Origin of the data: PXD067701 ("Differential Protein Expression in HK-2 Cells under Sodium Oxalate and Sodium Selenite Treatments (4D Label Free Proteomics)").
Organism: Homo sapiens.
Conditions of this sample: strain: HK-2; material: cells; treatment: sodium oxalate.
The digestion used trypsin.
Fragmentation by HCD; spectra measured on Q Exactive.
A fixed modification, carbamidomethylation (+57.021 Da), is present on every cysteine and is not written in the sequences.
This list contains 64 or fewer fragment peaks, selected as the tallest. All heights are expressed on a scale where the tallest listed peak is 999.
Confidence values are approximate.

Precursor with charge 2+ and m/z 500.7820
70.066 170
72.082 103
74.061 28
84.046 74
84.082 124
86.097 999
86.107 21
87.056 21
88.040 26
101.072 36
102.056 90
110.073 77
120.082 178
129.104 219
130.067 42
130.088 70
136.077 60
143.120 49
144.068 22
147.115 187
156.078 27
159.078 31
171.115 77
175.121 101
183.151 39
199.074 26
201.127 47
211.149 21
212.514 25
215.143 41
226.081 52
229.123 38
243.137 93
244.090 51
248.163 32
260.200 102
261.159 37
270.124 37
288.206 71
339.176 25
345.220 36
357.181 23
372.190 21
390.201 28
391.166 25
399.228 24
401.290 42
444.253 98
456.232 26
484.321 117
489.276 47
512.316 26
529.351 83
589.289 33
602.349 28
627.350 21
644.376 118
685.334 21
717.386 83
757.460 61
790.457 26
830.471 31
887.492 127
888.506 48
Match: ENLDQILR
P(correct): 99%
Mods: none | Chemical formula: C42H73N13O15 | Mass error: +14.5 ppm | From protein: Importin-9 (IPO9, Q96P70) | Residues: 780-787 | Species: Homo sapiens | Measured neutral mass: 999.549 Da | Peptide ends: one end was not made by the enzyme
Interpreted peaks:
y1 +R	175.121
y2 +L	288.206
y3 +I	401.290
y4 +Q	529.351
y5 +D	644.376
y6 +L	757.460
b2 +EN	244.090
b3 +L	357.181
y4-NH3	512.316
y5-NH3	627.350
b2-H2O	226.081
a1	102.056
imm E-H2O	84.046
imm L/I	86.097
imm N	87.056
imm D	88.040
imm Q	101.072